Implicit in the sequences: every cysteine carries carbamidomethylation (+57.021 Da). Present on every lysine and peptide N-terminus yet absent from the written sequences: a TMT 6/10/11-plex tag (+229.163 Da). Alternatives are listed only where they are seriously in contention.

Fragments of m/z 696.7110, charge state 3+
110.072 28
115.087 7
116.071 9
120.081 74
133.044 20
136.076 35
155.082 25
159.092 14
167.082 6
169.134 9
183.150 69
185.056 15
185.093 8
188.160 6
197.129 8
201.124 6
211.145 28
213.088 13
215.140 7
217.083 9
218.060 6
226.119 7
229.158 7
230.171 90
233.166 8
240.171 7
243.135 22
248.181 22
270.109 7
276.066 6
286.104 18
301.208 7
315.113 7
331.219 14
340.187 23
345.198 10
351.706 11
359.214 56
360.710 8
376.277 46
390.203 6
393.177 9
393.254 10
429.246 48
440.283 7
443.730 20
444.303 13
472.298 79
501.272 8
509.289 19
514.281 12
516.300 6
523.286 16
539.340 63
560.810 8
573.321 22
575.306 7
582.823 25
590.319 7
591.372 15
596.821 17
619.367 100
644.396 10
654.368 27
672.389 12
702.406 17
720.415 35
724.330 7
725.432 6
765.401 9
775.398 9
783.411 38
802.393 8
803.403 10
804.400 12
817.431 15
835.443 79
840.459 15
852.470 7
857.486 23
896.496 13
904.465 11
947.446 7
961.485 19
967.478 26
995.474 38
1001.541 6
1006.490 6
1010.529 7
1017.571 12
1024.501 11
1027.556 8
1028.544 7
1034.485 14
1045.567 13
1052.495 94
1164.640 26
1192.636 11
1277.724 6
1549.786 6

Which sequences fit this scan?
ARVWN(deam)STFIEDYK (secure, 99%)

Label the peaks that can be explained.
| m/z | ion |
|---|---|
| 376.277 | y1 |
| 539.340 | y2 |
| 654.368 | y3 |
| 783.411 | y4 |
| 896.496 | y5 |
| 301.208 | b1 |
| 229.158 | b2^2 |
| 857.486 | b5 |
| 429.246 | b5^2 |
| 1045.567 | b7 |
| 523.286 | b7^2 |
| 1192.636 | b8 |
| 596.821 | b8^2 |
| 1549.786 | b11 |
| 775.398 | b11^2 |
| 765.401 | y4-H2O |
| 440.283 | b2-NH3 |
| 725.432 | b4-NH3 |
| 840.459 | b5-NH3 |
| 1027.556 | b7-H2O |
| 1028.544 | b7-NH3 |
| 514.281 | b7-H2O^2 |
| 1017.571 | a7 |
| 1164.640 | a8 |
| 390.203 | internal FIE |
| 120.081 | Imm-F |
| 136.076 | Imm-Y |
| 159.092 | Imm-W |
| 230.171 | whole tag |

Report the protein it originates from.
Integrin alpha-3 (Itga3, Q62470), residues 933 to 945.

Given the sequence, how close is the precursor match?
Compared with the calculated m/z (696.7104), the error amounts to +0.9 ppm.

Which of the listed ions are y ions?
y1, y2, y3, y4 and y5.